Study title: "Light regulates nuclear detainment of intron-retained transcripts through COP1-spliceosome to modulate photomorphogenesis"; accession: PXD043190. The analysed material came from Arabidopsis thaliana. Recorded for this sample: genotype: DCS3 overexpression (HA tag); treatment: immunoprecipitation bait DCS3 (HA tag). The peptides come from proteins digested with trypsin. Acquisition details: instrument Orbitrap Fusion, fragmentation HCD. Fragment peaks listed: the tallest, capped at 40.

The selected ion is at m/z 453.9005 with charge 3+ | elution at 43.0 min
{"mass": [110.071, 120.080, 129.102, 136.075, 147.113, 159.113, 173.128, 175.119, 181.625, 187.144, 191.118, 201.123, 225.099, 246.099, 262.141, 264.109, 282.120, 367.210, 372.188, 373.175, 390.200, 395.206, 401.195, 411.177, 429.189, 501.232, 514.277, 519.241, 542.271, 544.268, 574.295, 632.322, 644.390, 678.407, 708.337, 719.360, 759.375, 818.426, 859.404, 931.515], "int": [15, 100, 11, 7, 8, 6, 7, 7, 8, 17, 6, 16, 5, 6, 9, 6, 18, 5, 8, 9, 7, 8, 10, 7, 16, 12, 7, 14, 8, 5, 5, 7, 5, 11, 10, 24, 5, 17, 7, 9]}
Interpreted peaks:
120.080	Imm-F
719.360	y6
282.120	internal GSH
818.426	y7
201.123	internal SI
429.189	b4
110.071	Imm-H
519.241	y4
501.232	y4-H2O
129.102	y1-H2O
401.195	a4
931.515	y8
373.175	y3-NH3
262.141	y2
372.188	y3-H2O
542.271	b5
147.113	y1
395.206	internal GSHI
514.277	a5
390.200	y3
411.177	b4-H2O
632.322	y5
173.128	internal SI-CO
264.109	internal GSH-H2O
225.099	internal SH
Interpretation: FGSHIVSIEQDK
Certainty: 0.99
Theoretical neutral mass: 1358.6830 Da
Explained intensity: 76%
Cleavages seen: 8 of 11
Observed mass: 1358.680 Da